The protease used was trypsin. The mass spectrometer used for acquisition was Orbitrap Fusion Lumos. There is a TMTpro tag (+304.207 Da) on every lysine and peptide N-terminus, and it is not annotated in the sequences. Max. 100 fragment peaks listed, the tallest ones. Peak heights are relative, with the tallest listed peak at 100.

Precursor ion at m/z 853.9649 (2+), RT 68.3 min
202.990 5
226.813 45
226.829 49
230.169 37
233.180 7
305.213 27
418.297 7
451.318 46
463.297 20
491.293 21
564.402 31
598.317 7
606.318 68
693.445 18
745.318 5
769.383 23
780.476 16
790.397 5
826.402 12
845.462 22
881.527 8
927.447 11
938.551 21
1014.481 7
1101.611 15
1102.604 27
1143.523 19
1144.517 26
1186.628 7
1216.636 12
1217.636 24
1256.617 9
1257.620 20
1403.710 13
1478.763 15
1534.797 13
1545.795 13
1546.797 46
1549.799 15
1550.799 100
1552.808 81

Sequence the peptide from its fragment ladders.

The precursor ion (m/z 853.9649, charge 2+) has a neutral mass of 1705.915 Da.

Stepping through the y ions from the C-terminus, beginning from water plus a proton (19.018):
y1 451.318: +432.300 = K(+304.21)
y2 564.402: +113.084 = L/I
y3 693.445: +129.043 = E
y4 780.476: +87.031 = S
y5 881.527: +101.051 = T
y6 938.551: +57.024 = G
y7 1101.611: +163.060 = Y
y8 1216.636: +115.025 = D
The whole peptide (MH+) lies 490.29 above the last y ion, matching W with the terminal +304.21

b series, N-terminal end first, starting from the mass of a proton (1.007):
b1 491.293: +490.286 = W with the terminal +304.21
b2 606.318: +115.025 = D
b3 769.383: +163.065 = Y
b4 826.402: +57.019 = G
b5 927.447: +101.045 = T
b6 1014.481: +87.034 = S
b7 1143.523: +129.042 = E
b8 1256.617: +113.094 = L/I
Going from the last b ion to the whole peptide (MH+ minus water): 432.29 = K(+304.21)

The matched sequence, WDYGTSELK, has a theoretical mass of 1705.917 Da. Note that the steps do not separate L from I.

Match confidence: almost certain, 99%
Peaks accounted for: 451.318: y1, 564.402: y2, 693.445: y3, 780.476: y4, 881.527: y5, 938.551: y6, 1101.611: y7, 1216.636: y8, 491.293: b1, 606.318: b2, 769.383: b3, 826.402: b4, 927.447: b5, 1014.481: b6, 1143.523: b7, 1256.617: b8, 463.297: a1, 305.213: tag ion, 1144.517: b7 isotope